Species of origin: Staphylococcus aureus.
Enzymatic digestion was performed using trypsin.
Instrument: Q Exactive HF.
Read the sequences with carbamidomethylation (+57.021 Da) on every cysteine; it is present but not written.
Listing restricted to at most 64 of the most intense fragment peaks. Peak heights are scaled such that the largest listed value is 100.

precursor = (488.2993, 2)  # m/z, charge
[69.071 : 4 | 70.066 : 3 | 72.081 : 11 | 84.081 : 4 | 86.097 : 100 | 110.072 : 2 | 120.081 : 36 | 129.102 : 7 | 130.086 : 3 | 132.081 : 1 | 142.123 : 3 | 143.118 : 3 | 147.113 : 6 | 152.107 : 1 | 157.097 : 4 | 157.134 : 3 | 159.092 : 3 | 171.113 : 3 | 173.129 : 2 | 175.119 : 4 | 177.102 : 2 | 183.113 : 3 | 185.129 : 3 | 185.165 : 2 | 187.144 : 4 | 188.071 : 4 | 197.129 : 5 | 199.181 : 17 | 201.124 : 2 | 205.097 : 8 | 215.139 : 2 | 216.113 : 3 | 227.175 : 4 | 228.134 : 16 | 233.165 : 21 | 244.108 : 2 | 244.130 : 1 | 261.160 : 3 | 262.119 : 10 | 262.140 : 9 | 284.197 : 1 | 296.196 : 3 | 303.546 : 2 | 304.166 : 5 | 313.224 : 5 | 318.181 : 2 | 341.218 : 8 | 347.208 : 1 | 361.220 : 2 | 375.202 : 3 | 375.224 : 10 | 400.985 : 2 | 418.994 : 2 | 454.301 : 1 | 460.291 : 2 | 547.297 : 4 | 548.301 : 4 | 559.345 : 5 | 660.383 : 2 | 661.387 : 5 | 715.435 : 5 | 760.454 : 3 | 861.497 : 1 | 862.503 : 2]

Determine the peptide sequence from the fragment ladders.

The precursor at m/z 488.2993 with charge 2+ has a neutral mass of 974.584 Da.

y series, reading in from the C-terminus, initial value water plus a proton (19.018):
y1 147.113: +128.095 = K
y2 262.140: +115.027 = D
y3 375.224: +113.084 = L/I
y5 559.345: +184.121 = a gap that could be A + L/I
y? 715.435: +156.090 = a gap that could be R, or G + V
y? 862.503: +147.068 = F
Final y -> MH+: 113.09 = L/I

The b-ion series, read from the N-terminus, with a start of 1.007 (one proton):
b2 261.160: +260.153 = a gap that could be F + L/I
b3 318.181: +57.021 = G

Joining the ladders at b 318.181 and y 559.345: 99.07 = V

Sequence with mass gaps: LFGV<gap 184.121>LDK. L is written for L/I.

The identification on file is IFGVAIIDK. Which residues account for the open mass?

AI accounts for the 184.121 gap (calc. 184.121).
Its calculated mass is 974.580 Da, and the precursor gives 974.584.

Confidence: 0.99
What each peak is:
L/I immonium: 86.097
F immonium: 120.081
a(2)+: 233.165
internal II-CO: 199.181
internal GVA: 228.134
V immonium: 72.081
y(3)+: 375.224
y(2)+: 262.140
internal FG: 205.097
internal GVAI: 341.218
y(1)-H2O+: 129.102
y(1)+: 147.113
y(7)+: 715.435
y(5)+: 559.345
internal FGV: 304.166
internal II: 227.175
K-NH3 immonium: 84.081
internal GV: 157.097
internal VA-CO: 143.118
internal AI: 185.129
internal FGVA: 375.202
internal AI-CO: 157.134
b(2)+: 261.160
y(1)-NH3+: 130.086
internal VA: 171.113
b(3)+: 318.181
y(8)+: 862.503
internal FG-CO: 177.102
internal VAI: 284.197
y(2)-H2O+: 244.130